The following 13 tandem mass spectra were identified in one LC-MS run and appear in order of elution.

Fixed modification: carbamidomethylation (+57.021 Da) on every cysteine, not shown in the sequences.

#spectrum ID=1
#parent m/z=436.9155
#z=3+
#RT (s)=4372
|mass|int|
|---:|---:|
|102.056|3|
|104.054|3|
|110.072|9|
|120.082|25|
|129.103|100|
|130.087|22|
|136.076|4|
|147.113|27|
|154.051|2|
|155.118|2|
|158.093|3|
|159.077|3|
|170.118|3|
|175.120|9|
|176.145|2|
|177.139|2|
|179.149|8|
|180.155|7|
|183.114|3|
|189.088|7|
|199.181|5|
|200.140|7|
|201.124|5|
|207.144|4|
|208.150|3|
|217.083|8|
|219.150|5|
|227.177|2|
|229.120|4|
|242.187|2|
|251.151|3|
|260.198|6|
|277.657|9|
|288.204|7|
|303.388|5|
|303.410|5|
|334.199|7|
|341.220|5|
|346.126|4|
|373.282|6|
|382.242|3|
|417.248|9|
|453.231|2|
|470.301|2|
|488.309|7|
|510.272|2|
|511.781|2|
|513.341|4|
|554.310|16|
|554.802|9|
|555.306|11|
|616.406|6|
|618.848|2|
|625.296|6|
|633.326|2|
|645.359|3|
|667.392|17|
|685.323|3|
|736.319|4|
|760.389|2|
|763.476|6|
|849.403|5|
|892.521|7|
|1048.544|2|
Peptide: AKSEEFKDIIK isolated at M+1
Match probability: 0.99
Peak annotations:
y1: 147.113
y2: 260.198
y3: 373.282
y4: 488.309
y5: 616.406
y6: 763.476
y6(2+): 382.242
y7: 892.521
y9(2+): 554.802
y10(2+): 618.848
b2: 200.140
b9: 1048.544
y1-H2O: 129.103
y1-NH3: 130.087
y2-H2O: 242.187
y4-H2O: 470.301
b2-NH3: 183.114
int. SEE: 346.126
Imm-E: 102.056
Imm-F: 120.082
y9(2+) iso1: 555.306

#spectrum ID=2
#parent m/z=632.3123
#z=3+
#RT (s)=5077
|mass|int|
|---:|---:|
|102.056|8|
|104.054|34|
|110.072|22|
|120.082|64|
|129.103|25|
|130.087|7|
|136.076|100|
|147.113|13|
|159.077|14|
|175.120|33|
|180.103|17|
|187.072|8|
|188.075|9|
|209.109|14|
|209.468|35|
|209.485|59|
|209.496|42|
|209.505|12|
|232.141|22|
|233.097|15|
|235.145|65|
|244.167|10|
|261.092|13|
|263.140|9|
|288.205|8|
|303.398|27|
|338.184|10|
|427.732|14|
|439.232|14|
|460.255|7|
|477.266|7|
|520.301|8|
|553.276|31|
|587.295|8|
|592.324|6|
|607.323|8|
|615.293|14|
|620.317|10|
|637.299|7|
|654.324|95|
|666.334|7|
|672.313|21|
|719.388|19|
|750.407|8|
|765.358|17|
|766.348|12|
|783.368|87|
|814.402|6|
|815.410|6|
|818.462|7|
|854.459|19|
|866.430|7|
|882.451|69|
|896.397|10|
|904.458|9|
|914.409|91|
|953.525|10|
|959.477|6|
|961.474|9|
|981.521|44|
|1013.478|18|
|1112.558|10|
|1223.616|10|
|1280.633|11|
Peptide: YVNTHGPLVMETNTYR
Match probability: 0.99
Peak annotations:
y1: 175.120
y2: 338.184
y3: 439.232
y4: 553.276
y5: 654.324
y6: 783.368
y7: 914.409
y8: 1013.478
y10: 1223.616
y11: 1280.633
y15(2+): 866.430
b2: 263.140
b5: 615.293
b6: 672.313
b8: 882.451
b9: 981.521
b10: 1112.558
y5-NH3: 637.299
y6-H2O: 765.358
y7-H2O: 896.397
a2: 235.145
a5: 587.295
a8: 854.459
a9: 953.525
int. ME-CO: 233.097
int. ME: 261.092
Imm-E: 102.056
Imm-M: 104.054
Imm-H: 110.072
Imm-Y: 136.076

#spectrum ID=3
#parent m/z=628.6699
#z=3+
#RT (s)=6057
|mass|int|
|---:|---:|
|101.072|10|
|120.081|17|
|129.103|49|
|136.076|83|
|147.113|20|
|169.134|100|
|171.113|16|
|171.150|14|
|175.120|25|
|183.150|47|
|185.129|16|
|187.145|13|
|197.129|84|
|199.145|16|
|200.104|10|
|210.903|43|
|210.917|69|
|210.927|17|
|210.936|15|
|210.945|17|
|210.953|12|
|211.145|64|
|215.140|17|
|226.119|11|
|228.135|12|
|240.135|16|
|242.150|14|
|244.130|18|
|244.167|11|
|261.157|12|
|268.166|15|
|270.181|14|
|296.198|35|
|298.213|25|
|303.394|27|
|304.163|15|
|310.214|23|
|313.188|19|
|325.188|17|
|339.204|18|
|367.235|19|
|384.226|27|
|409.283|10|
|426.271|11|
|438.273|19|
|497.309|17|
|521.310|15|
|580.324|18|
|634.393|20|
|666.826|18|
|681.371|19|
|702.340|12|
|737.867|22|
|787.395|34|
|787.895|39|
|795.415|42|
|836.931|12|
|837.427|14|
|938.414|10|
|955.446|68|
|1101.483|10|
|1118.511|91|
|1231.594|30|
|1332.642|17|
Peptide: LPVVAATIYCNTYRGGK isolated at M+1
Match probability: 0.99
Peak annotations:
y1: 147.113
y3: 261.157
y5: 580.324
y6: 681.371
y7: 795.415
y8: 955.446
y9: 1118.511
y10: 1231.594
y11: 1332.642
y11(2+): 666.826
y12(2+): 702.340
y13(2+): 737.867
y14(2+): 787.395
y15(2+): 836.931
b2: 211.145
b3: 310.214
b4: 409.283
y1-H2O: 129.103
y3-NH3: 244.130
y8-NH3: 938.414
y9-NH3: 1101.483
b7-H2O: 634.393
a2: 183.150
int. PV-CO: 169.134
int. VA: 171.113
int. VV-CO: 171.150
int. TI-CO: 187.145
int. PV: 197.129
int. VV: 199.145
int. TI: 215.140
int. VAA: 242.150
int. VVA: 270.181
int. PVV: 296.198
int. PVVA: 367.235
int. PVVAA: 438.273
Imm-Y: 136.076
y14(2+) iso1: 787.895
y15(2+) iso1: 837.427

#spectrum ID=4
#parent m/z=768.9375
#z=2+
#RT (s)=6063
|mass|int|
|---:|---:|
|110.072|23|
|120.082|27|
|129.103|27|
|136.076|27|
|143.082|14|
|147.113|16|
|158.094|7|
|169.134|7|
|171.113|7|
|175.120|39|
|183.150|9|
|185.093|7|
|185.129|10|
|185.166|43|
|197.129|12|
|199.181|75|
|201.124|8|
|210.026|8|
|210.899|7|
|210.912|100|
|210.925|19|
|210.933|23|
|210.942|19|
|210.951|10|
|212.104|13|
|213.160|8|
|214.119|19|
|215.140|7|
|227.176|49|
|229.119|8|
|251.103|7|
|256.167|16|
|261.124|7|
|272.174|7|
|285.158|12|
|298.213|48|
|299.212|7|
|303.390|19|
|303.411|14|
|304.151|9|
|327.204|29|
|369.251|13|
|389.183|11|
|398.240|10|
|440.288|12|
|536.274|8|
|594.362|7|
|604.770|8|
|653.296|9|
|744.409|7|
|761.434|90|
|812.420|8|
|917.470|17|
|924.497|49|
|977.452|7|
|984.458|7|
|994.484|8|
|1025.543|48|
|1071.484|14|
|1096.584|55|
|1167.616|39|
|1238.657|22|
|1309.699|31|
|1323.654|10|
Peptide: LIAAAATYPYQVVR isolated at M+1
Match probability: 0.99
Peak annotations:
y1: 175.120
y6: 761.434
y7: 924.497
y8: 1025.543
y9: 1096.584
y10: 1167.616
y11: 1238.657
y12: 1309.699
b2: 227.176
b3: 298.213
b4: 369.251
b5: 440.288
y1-NH3: 158.094
y6-NH3: 744.409
b7-H2O: 594.362
a2: 199.181
int. AA: 143.082
int. IA: 185.129
int. AAA: 214.119
int. IAA: 256.167
int. YP: 261.124
int. AAAA: 285.158
int. QVV: 327.204
int. PYQ: 389.183
Imm-Y: 136.076

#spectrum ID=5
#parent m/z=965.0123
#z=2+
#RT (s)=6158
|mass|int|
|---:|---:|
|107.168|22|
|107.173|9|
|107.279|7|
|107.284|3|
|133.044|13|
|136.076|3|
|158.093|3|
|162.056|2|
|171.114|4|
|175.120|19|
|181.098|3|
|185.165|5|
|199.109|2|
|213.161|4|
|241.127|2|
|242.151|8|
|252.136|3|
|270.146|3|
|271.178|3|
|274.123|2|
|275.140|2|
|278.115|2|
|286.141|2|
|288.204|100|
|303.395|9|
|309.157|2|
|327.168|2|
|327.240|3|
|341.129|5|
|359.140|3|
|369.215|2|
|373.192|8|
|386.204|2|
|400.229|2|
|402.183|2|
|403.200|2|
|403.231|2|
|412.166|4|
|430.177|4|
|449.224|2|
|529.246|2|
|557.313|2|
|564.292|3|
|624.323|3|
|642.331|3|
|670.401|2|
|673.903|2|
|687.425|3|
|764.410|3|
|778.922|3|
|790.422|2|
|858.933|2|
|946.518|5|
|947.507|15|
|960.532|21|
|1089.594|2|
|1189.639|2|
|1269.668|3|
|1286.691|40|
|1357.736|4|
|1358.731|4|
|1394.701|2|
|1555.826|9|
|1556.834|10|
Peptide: VICPTAPTQPVSLNAGFR isolated at M+1
Match probability: 0.99
Peak annotations:
y1: 175.120
y5: 564.292
y7: 764.410
y9: 960.532
y11: 1189.639
y12: 1286.691
y13: 1357.736
y15: 1555.826
b2: 213.161
b3: 373.192
b6: 642.331
y1-NH3: 158.093
y12-NH3: 1269.668
b6-H2O: 624.323
a2: 185.165
int. PTA-H2O: 252.136
int. PTA: 270.146
int. PTQ-H2O: 309.157
int. PTQ: 327.168
int. CPT-H2O: 341.129
int. CPT: 359.140
int. SLNA: 386.204
int. CPTA: 430.177
Imm-C(cam): 133.044
y13 iso1: 1358.731
y15 iso1: 1556.834

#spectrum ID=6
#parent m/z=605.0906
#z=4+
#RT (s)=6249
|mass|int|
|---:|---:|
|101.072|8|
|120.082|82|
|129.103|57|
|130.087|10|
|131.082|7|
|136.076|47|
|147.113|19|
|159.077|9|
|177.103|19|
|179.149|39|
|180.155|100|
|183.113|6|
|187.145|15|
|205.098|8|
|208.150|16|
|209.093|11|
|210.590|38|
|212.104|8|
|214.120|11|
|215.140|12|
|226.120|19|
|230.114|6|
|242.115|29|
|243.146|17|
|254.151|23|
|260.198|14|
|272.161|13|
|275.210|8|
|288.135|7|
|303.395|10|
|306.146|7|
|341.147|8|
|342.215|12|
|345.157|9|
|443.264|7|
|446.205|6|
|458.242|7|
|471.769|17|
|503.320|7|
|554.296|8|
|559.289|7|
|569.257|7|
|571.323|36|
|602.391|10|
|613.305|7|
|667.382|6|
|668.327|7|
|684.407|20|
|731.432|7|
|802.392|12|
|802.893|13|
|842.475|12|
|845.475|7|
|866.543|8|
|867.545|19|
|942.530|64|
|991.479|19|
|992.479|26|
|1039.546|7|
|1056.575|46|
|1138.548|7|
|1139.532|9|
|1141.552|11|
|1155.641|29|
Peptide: NKVTQLTGFGTIVNPNEVEVKK isolated at M+2
Match probability: 0.99
Peak annotations:
y1: 147.113
y2: 275.210
y4: 503.320
y5: 602.391
y6: 731.432
y7: 845.475
y8: 942.530
y8(2+): 471.769
y9: 1056.575
y10: 1155.641
b2: 243.146
b3: 342.215
b4: 443.264
b5: 571.323
b6: 684.407
b8: 842.475
y1-H2O: 129.103
y1-NH3: 130.087
y9-NH3: 1039.546
b2-NH3: 226.120
b5-NH3: 554.296
b6-NH3: 667.382
int. LTG-H2O: 254.151
int. LTG: 272.161
int. TGF-H2O: 288.135
int. TGF: 306.146
int. PNE: 341.147
int. PNEVE: 569.257
int. PNEVEV: 668.327
Imm-Q: 101.072
Imm-F: 120.082

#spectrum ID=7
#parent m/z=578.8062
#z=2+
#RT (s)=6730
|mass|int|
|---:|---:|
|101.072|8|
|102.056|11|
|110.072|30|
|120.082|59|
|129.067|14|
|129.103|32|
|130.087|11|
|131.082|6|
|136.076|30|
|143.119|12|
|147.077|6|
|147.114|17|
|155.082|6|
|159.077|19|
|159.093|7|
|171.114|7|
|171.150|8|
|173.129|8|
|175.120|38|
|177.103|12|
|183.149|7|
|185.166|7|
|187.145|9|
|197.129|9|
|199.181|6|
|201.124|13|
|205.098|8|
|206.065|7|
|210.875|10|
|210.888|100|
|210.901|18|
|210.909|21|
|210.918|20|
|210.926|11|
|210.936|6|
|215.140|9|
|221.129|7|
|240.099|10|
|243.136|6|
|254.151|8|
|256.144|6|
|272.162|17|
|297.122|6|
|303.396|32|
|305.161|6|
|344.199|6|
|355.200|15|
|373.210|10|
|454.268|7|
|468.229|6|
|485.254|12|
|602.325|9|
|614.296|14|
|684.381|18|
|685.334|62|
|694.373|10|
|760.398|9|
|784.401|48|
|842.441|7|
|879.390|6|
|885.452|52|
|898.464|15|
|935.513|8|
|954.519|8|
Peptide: TGLTVAEYFR
Match probability: 0.99
Peak annotations:
y1: 175.120
y3: 485.254
y4: 614.296
y5: 685.334
y6: 784.401
y7: 885.452
b2: 159.077
b3: 272.162
b4: 373.210
y2-NH3: 305.161
y3-NH3: 468.229
b3-H2O: 254.151
b4-H2O: 355.200
b5-H2O: 454.268
a2: 131.082
int. GL-CO: 143.119
int. GL: 171.114
int. TV-CO: 173.129
int. LT-CO: 187.145
int. LT-H2O: 197.129
int. TV: 201.124
int. LT: 215.140
Imm-E: 102.056
Imm-F: 120.082
Imm-Y: 136.076

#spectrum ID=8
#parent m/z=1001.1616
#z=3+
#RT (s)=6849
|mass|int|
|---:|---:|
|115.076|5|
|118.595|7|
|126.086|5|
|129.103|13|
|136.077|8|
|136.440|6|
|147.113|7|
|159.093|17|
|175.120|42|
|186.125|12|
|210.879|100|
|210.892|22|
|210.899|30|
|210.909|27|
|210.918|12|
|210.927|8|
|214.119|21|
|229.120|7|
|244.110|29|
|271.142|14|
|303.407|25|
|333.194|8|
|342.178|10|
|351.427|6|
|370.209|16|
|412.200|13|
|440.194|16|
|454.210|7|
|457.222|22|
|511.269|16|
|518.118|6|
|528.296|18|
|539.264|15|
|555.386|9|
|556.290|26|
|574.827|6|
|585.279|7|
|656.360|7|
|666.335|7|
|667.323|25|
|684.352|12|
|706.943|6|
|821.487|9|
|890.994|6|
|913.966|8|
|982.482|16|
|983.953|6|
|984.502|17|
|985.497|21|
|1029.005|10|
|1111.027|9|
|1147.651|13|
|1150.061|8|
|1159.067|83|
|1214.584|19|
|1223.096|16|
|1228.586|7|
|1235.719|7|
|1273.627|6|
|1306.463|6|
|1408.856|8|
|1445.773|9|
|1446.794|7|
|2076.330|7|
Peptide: WGVNVQPYSGSPANLAVYTGVCRPHDR isolated at M+1
Match probability: 0.90
Peak annotations:
y1: 175.120
y18(2+): 985.497
y19(2+): 1029.005
y21(2+): 1159.067
y22(2+): 1223.096
b2: 244.110
b4: 457.222
b5: 556.290
b6: 684.352
y21-H2O(2+): 1150.061
y22-NH3(2+): 1214.584
b4-NH3: 440.194
b5-NH3: 539.264
b6-H2O: 666.335
b6-NH3: 667.323
a5: 528.296
a6: 656.360
int. GVN: 271.142
int. NVQ: 342.178
int. GVNV: 370.209
Imm-Y: 136.077
Imm-W: 159.093

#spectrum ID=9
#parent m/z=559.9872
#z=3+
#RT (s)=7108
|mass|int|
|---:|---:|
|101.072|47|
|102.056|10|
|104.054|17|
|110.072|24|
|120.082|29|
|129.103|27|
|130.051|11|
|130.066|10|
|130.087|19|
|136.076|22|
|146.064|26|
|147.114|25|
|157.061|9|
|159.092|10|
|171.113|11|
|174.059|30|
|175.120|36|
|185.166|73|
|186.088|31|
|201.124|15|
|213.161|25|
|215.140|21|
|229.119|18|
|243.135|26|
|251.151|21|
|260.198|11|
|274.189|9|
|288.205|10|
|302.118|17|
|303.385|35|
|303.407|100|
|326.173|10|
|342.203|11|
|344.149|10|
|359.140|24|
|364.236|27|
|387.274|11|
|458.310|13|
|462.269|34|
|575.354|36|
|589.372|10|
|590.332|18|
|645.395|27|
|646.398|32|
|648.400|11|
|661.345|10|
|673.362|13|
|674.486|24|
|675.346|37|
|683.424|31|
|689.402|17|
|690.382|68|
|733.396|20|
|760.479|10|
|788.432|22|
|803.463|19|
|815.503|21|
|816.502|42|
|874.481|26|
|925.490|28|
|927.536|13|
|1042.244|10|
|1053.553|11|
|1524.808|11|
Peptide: LHLPEVGQIDLSTVR isolated at M+1
Match probability: 0.99
Peak annotations:
y1: 175.120
y2: 274.189
y4: 462.269
y5: 575.354
y6: 690.382
y7: 803.463
b2: 251.151
b3: 364.236
b5: 590.332
b6: 689.402
b8: 874.481
int. PEV: 326.173
int. IDL: 342.203
Imm-Q: 101.072
Imm-E: 102.056
Imm-H: 110.072

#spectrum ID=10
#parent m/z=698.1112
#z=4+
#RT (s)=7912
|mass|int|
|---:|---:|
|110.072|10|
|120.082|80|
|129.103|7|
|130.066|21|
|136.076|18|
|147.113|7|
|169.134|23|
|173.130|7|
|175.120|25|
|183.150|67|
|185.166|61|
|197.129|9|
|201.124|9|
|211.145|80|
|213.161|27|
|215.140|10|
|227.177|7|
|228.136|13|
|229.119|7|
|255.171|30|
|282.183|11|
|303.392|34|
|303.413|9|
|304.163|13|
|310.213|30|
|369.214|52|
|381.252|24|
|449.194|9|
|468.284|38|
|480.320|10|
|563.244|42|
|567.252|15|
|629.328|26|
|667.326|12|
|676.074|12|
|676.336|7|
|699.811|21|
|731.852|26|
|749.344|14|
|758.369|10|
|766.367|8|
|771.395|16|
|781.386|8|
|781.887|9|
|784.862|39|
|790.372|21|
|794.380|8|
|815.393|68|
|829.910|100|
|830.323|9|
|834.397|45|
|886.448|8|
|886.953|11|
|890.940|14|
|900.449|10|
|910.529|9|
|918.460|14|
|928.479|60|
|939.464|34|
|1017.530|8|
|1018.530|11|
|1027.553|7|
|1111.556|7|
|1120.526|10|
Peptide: IEGETLAGFVLPVEGRPQEFAVGCGR isolated at M+1
Match probability: 0.90
Peak annotations:
y1: 175.120
y4: 449.194
y7: 766.367
y10: 1120.526
y12(2+): 667.326
y13(2+): 731.852
y14(2+): 781.386
y15(2+): 829.910
y16(2+): 886.448
b8: 771.395
b9: 918.460
b10: 1017.530
y7-NH3: 749.344
b9-H2O: 900.449
a2: 215.140
int. AVG: 228.136
int. VLP: 310.213
Imm-F: 120.082
y14(2+) iso1: 781.887
y16(2+) iso1: 886.953
b10 iso1: 1018.530

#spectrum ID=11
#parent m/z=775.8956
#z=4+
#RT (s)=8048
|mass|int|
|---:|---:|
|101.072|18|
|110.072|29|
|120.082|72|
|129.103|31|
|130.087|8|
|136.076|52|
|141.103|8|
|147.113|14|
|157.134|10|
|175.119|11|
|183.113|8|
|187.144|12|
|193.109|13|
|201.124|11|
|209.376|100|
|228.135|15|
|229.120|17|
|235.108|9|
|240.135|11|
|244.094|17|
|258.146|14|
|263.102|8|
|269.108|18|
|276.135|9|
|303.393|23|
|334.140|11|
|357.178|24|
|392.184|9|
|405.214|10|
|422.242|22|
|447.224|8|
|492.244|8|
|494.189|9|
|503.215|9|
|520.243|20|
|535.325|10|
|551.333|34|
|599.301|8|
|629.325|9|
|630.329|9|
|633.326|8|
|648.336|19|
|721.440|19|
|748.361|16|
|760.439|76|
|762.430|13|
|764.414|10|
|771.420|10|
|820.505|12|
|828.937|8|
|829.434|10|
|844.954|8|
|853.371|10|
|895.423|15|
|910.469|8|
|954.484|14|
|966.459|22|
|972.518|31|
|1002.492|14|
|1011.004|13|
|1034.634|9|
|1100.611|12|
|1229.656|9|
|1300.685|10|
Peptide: LDQYLDFAINSYEVQAEKPDPQIFQK isolated at M+1
Match probability: 0.99
Peak annotations:
y1: 147.113
y3: 422.242
y4: 535.325
y6: 760.439
y8: 972.518
y9: 1100.611
y10: 1229.656
y11: 1300.685
y13(2+): 764.414
y14(2+): 828.937
y15(2+): 910.469
y17(2+): 1011.004
b2: 229.120
b3: 357.178
b4: 520.243
b5: 633.326
b6: 748.361
b7: 895.423
b8: 966.459
y1-H2O: 129.103
y1-NH3: 130.087
y2-NH3: 258.146
y3-NH3: 405.214
y17-NH3(2+): 1002.492
b4-NH3: 503.215
a2: 201.124
a4: 492.244
int. IN: 228.135
int. DF-CO: 235.108
int. DQ: 244.094
int. DF: 263.102
int. FQ: 276.135
int. DFA: 334.140
int. YLD: 392.184
int. LDFA: 447.224
int. NSYE: 494.189
Imm-Q: 101.072
Imm-F: 120.082
Imm-Y: 136.076
y14(2+) iso1: 829.434

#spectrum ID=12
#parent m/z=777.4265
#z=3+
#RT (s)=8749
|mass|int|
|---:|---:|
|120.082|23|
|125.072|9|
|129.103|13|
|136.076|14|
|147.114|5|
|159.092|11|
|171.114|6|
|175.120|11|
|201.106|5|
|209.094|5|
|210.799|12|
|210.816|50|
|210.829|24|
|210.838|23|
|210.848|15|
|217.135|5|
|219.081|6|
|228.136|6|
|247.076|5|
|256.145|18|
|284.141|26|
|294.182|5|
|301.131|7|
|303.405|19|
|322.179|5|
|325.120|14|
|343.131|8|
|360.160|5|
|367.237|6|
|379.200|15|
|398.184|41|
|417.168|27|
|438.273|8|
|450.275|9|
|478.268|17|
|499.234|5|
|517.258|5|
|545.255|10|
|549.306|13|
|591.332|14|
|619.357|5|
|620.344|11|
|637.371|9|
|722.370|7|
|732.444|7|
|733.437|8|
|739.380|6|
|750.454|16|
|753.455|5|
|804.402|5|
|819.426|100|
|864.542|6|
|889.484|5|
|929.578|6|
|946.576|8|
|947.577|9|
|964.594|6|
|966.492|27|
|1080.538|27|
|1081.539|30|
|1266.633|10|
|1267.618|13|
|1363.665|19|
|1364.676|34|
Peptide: QPIGVAALITPWNFPMAMITR isolated at M+3
Match probability: 0.99
Peak annotations:
y1: 175.120
y5: 591.332
y6: 722.370
y7: 819.426
y8: 966.492
y9: 1080.538
y10: 1266.633
y11: 1363.665
b7: 637.371
b8: 750.454
b10: 964.594
b2-NH3: 209.094
b3-NH3: 322.179
b4-NH3: 379.200
b5-NH3: 478.268
b6-NH3: 549.306
b7-H2O: 619.357
b7-NH3: 620.344
b8-H2O: 732.444
b8-NH3: 733.437
b10-H2O: 946.576
int. IG: 171.114
int. GVA: 228.136
int. PW-CO: 256.145
int. PW: 284.141
int. WN: 301.131
int. PIGV: 367.237
int. PWN: 398.184
int. PIGVA: 438.273
int. TPWN: 499.234
int. PWNF: 545.255
Imm-F: 120.082
Imm-W: 159.092
b10-H2O iso1: 947.577
y9 iso1: 1081.539
y11 iso1: 1364.676

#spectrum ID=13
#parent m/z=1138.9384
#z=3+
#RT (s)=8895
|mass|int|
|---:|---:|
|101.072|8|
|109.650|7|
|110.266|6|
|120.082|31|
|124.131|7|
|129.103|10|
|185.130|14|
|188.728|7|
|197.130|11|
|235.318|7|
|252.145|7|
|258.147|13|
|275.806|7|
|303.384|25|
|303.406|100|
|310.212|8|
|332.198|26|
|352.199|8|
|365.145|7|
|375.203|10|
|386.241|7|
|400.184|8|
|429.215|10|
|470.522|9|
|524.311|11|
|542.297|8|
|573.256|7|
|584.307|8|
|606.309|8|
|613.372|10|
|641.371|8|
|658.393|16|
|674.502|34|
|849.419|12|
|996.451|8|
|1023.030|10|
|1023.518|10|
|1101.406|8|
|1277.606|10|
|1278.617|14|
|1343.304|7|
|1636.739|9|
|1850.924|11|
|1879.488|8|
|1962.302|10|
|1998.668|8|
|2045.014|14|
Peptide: LAFLNVQAAQEALPVIVDIMGEELGWSKDEK isolated at M+1
Match probability: 0.90
Peak annotations:
y5: 606.309
y7: 849.419
y11: 1277.606
y14: 1636.739
y18: 2045.014
y18(2+): 1023.030
b2: 185.130
b3: 332.198
b6: 658.393
y1-H2O: 129.103
y2-H2O: 258.147
b5-NH3: 542.297
b6-NH3: 641.371
int. LPV: 310.212
int. FLN: 375.203
int. AAQE: 400.184
int. PVIVD: 524.311
Imm-Q: 101.072
Imm-F: 120.082
y11 iso1: 1278.617

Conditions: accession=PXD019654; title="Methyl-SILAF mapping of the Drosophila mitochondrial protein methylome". Species sampled: Drosophila melanogaster. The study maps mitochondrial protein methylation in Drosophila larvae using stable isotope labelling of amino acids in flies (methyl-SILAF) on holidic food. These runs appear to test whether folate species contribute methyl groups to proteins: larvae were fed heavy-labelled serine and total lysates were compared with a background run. Cleaved with trypsin. Fragmented by HCD.